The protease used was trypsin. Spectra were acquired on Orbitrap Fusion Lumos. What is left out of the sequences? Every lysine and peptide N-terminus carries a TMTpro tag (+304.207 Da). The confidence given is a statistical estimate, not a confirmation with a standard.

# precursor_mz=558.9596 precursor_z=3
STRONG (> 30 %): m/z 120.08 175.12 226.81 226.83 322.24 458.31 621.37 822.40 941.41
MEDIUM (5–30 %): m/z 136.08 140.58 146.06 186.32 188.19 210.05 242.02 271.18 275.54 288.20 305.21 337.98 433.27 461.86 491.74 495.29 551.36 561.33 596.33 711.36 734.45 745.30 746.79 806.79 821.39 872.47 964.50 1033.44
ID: W[Trp->Kynurenin]TDDDLYGIIR
Assignment confidence: 90%
Alternatives: -
PTMs: oxidation to kynurenine on W1; Formula: C69[13C]7H116N16[15N]2O24; Theoretical neutral mass: 1673.8585 Da; Error: -0.9 ppm; Bonds covered: 8 of 10; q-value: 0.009; Observed mass: 1673.857 Da; Residues whose order the peaks leave open: G8-I9
Peak assignments:
immonium Y	136.08
y1	175.12
y2-NH3	271.18
y2	288.20
tag ion	305.21
y4	458.31
b1	495.29
b2	596.33
y5	621.37
b3	711.36
y6	734.45
b5	941.41
y8	964.50